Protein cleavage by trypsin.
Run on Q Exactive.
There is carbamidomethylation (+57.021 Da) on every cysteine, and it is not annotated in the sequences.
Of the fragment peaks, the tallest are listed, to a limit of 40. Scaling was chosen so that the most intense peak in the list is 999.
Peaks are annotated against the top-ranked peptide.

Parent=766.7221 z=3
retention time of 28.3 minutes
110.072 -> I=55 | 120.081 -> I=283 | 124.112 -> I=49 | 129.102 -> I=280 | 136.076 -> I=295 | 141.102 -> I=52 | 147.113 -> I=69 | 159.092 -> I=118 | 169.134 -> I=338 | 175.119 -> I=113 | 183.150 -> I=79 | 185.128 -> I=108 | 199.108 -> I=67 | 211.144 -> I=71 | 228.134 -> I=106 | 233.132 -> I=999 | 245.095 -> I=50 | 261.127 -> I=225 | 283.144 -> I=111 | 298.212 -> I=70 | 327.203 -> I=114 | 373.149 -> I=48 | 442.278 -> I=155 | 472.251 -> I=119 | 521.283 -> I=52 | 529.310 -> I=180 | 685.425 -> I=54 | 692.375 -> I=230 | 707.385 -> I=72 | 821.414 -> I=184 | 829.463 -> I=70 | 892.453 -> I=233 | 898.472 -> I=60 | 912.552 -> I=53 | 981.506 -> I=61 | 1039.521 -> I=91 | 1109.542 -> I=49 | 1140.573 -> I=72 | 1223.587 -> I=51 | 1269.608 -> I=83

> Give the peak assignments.
120.081 -> imm F; 136.076 -> imm Y; 175.119 -> y1; 183.150 -> internal-IP-CO; 199.108 -> internal-PT; 211.144 -> internal-IP; 233.132 -> a2; 245.095 -> internal-PM[+15.9949]; 261.127 -> b2; 327.203 -> internal-PTK; 442.278 -> y4; 529.310 -> y5; 692.375 -> y6; 821.414 -> y7; 892.453 -> y8; 1039.521 -> y9; 1140.573 -> y10; 1269.608 -> y11

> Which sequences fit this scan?
M[+15.9949]IPTKPM[+15.9949]VVETFAEYSPLGR - 99%